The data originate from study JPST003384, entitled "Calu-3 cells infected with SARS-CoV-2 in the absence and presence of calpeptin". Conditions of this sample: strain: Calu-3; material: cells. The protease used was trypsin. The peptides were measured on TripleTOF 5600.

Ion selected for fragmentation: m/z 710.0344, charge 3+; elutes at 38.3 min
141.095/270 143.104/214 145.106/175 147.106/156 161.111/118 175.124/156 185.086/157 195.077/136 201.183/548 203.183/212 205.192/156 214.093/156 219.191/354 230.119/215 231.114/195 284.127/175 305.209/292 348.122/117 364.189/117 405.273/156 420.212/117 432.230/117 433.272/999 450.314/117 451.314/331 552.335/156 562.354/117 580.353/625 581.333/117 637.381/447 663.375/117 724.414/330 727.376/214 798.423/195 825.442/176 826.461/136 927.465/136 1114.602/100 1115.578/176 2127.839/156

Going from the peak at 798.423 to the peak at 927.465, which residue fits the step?
The gap is 129.042, which matches glutamate (E), residue mass 129.043.

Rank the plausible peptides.
  (+304.21)-QFM(+15.99)AETQFTSGEK(+304.21) | very strong

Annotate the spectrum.
451.314  y1+
580.353  y2+
637.381  y3+
724.414  y4+
433.272  b1+
727.376  b3+
798.423  b4+
927.465  b5+
562.354  y2-H2O+
663.375  b3-CH4SO+
405.273  a1+
552.335  a2+
348.122  internal-M(+15.99)AE

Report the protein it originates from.
Caprin-1 (CAPRIN1, Q14444), residues 298 to 310.

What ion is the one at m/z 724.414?
m/z 724.414: y4+, the last 4 residues (SGEK), charge 1+.

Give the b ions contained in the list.
b1, b3, b4 and b5.